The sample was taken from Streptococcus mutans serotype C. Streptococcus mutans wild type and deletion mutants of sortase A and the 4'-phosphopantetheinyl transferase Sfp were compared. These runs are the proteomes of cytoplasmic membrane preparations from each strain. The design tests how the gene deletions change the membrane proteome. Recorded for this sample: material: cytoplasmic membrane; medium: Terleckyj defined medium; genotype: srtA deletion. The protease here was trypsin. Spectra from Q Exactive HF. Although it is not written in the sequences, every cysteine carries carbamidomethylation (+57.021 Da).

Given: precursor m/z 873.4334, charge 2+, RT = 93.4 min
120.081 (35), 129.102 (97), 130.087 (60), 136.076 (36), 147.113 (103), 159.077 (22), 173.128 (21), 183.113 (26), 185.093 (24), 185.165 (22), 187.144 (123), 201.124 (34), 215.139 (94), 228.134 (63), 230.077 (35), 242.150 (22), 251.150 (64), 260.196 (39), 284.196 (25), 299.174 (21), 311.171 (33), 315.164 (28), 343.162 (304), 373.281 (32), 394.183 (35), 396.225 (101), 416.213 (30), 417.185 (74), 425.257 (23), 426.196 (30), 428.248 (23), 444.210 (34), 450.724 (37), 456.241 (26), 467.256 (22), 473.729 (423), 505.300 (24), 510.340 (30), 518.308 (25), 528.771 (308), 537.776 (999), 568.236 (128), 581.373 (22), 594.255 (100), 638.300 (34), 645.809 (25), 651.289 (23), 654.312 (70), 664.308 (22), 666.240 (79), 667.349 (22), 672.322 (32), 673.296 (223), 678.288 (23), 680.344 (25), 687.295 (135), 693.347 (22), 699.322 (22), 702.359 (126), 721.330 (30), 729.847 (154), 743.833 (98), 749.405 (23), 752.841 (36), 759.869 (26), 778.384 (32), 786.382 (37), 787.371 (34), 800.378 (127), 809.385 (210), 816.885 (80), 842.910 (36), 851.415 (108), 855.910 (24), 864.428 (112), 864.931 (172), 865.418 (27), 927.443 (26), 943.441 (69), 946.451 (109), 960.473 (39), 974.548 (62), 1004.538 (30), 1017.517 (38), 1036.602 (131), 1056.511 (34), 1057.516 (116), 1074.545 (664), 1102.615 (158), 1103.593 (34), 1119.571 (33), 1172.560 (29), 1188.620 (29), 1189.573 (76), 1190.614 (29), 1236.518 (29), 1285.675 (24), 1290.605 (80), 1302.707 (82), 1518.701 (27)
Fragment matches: no ion series assigned
ID: unidentified